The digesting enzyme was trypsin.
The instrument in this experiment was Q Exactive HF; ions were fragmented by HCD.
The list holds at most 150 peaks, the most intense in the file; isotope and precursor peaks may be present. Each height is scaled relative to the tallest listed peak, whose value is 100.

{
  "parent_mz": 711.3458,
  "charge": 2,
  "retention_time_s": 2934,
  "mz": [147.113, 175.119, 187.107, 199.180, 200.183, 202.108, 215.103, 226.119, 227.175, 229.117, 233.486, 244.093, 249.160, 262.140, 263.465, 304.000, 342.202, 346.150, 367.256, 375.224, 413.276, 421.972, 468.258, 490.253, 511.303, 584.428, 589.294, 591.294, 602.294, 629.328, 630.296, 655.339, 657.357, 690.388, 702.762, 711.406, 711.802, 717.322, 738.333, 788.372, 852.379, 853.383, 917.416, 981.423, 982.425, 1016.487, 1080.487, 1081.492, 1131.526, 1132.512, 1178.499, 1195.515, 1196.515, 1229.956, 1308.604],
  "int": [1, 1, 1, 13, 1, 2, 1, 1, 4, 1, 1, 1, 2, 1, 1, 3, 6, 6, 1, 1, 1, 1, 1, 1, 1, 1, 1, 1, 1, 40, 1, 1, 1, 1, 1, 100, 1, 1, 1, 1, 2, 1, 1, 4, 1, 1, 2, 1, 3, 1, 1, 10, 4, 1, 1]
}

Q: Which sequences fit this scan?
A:
1. IIDVENM[Oxidation]TDLDK [confident, 99%]

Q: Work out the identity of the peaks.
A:
ion	m/z
y(1)	147.113
a(2)	199.180
a(2) M+1	200.183
b(2)	227.175
y(2)	262.140
b(3)	342.202
y(3)	375.224
y(4)	490.253
y(5)	591.294
y(6)	738.333
y(7)	852.379
y(7) M+1	853.383
y(8)-CH4SO	917.416
y(8)	981.423
y(8) M+1	982.425
y(9)-CH4SO	1016.487
y(9)	1080.487
y(9) M+1	1081.492
y(10)-NH3	1178.499
y(10)	1195.515
y(10) M+1	1196.515
y(11)	1308.604

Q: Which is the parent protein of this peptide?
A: Guanine nucleotide-binding protein subunit gamma (gngt1, Q6PBN9), residues 3 to 14.

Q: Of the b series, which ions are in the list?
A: b2 and b3.